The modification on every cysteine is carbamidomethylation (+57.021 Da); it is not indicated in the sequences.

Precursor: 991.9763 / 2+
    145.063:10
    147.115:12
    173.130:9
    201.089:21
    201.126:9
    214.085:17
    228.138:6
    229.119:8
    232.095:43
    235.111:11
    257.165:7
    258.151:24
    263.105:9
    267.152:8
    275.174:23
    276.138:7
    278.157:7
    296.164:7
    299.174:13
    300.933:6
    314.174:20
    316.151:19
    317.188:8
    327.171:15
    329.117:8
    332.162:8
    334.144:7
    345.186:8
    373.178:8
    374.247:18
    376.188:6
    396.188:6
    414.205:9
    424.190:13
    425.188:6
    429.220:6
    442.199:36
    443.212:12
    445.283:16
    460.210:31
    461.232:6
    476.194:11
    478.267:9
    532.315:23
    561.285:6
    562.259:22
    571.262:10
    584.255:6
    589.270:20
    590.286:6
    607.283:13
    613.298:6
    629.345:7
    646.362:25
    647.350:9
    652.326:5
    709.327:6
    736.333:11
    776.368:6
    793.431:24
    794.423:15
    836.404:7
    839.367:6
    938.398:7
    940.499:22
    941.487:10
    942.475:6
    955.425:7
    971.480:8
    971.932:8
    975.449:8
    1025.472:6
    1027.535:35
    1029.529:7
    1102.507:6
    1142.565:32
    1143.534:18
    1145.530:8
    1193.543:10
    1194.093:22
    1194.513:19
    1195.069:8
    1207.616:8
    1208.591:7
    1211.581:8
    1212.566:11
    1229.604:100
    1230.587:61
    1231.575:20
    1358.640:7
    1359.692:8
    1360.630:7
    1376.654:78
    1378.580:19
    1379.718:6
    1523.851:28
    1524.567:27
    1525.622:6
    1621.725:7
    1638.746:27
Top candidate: SGSLDFFSDSFFNSAVQK
Confidence: 99%
Modified residues: none
Calculated mass: 1981.9058 Da
Explained intensity: 55%
Protein match: Dolichyl-diphosphooligosaccharide--protein glycosyltransferase 48 kDa subunit (DDOST, P39656)
Measured neutral mass: 1981.938 Da
Peptide ends: one end was not made by the enzyme
Order not shown by the fragments: S1-G2
Peak identities:
1229.604	y11+
1376.654	y12+
232.095	b3+
442.199	b5-H2O+
1027.535	y9+
1142.565	y10+
460.210	b5+
1638.746	y14+
646.362	y6+
793.431	y7+
258.151	y2-NH3+
275.174	y2+
532.315	y5+
940.499	y8+
589.270	b6-H2O+
374.247	y3+
214.085	b3-H2O+
445.283	y4+
327.171	b4-H2O+
607.283	b6+
299.174	internal AVQ
147.115	y1+
736.333	b7-H2O+
235.111	internal FS
1212.566	y11-NH3+
145.063	b2+
263.105	internal DF
173.130	internal SL-CO
201.126	internal SL
229.119	internal LD
345.186	b4+
373.178	internal GSLD
1211.581	y11-H2O+
317.188	a4+
938.398	b9-H2O+
1621.725	y14-NH3+
629.345	y6-NH3+
1358.640	y12-H2O+
257.165	y2-H2O+
228.138	internal VQ

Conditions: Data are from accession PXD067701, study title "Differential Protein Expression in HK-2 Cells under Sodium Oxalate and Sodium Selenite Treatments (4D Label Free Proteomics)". Organism of origin: Homo sapiens. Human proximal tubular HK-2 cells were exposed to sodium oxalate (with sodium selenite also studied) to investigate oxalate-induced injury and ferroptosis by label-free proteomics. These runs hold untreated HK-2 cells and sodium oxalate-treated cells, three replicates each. Protease for the digest: trypsin. Acquired on Q Exactive with HCD.